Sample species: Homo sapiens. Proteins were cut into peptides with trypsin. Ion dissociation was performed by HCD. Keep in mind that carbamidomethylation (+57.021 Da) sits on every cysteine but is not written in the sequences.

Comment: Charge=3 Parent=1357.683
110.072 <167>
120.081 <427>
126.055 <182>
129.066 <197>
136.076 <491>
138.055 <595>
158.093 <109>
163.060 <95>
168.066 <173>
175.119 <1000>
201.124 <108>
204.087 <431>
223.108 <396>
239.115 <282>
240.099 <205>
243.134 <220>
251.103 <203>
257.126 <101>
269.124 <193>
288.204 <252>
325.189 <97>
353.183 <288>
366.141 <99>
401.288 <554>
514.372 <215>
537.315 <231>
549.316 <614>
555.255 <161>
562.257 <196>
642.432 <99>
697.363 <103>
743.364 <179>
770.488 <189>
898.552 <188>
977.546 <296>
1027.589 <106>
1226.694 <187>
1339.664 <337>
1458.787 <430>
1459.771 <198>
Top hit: QQIMAALNSQTAVQFQQYAAQQYPGNYEQQQILIR with an M+1 precursor
Match probability: 85%
Modifications: none
Monoisotopic mass: 4069.0116 Da
From protein: Golgi resident protein GCP60 (ACBD3, Q9H3P7)
Species: Homo sapiens
Precursor neutral mass: 4070.027 Da (M+1 peak)
Peak labels:
110.072 <167> (?)
120.081 <427> (immonium F)
126.055 <182> (?)
129.066 <197> (?)
136.076 <491> (immonium Y)
138.055 <595> (?)
158.093 <109> (y1-NH3)
163.060 <95> (?)
168.066 <173> (?)
175.119 <1000> (y1)
201.124 <108> (?)
204.087 <431> (?)
223.108 <396> (?)
239.115 <282> (b2-H2O)
240.099 <205> (b2-NH3)
243.134 <220> (?)
251.103 <203> (?)
257.126 <101> (b2)
269.124 <193> (int. PGN)
288.204 <252> (y2)
325.189 <97> (?)
353.183 <288> (b3-NH3)
366.141 <99> (?)
401.288 <554> (y3)
514.372 <215> (y4)
537.315 <231> (?)
549.316 <614> (?)
555.255 <161> (b5-NH3)
562.257 <196> (?)
642.432 <99> (y5)
697.363 <103> (?)
743.364 <179> (?)
770.488 <189> (y6)
898.552 <188> (y7)
977.546 <296> (?)
1027.589 <106> (y8)
1226.694 <187> (?)
1339.664 <337> (b13-NH3)
1458.787 <430> (y12)
1459.771 <198> (?)